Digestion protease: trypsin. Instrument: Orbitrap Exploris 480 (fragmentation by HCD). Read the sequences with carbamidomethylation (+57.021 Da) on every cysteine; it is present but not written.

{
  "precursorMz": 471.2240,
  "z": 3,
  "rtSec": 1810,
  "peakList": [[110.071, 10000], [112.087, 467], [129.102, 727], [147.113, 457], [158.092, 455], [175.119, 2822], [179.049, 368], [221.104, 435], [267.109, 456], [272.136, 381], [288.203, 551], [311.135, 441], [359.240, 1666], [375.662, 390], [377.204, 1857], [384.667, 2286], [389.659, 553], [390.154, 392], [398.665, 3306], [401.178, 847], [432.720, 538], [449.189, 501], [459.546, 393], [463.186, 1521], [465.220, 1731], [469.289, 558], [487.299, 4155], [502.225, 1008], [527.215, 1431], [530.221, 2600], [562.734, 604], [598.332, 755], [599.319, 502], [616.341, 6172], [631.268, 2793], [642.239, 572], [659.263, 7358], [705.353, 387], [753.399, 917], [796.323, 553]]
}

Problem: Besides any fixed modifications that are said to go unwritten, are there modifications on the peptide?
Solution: No reportable modification.

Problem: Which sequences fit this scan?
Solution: RDEEEHEQALR
Estimated confidence: high, 99%

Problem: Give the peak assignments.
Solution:
ion	m/z
y1	175.119
y2	288.203
y3	359.240
y4	487.299
y5	616.341
y6	753.399
y6 2+	377.204
b2	272.136
b3	401.178
b4	530.221
b5	659.263
b6	796.323
b6 2+	398.665
b7 2+	463.186
b8 2+	527.215
b9 2+	562.734
y1-NH3	158.092
y4-H2O	469.289
y5-H2O	598.332
y5-NH3	599.319
y7-H2O 2+	432.720
b5-NH3	642.239
b6-H2O 2+	389.659
b6-NH3 2+	390.154
a4	502.225
a5	631.268
prec-H2O 3+	465.220
internal-EH	267.109
immonium H	110.071
immonium R-NH3	112.087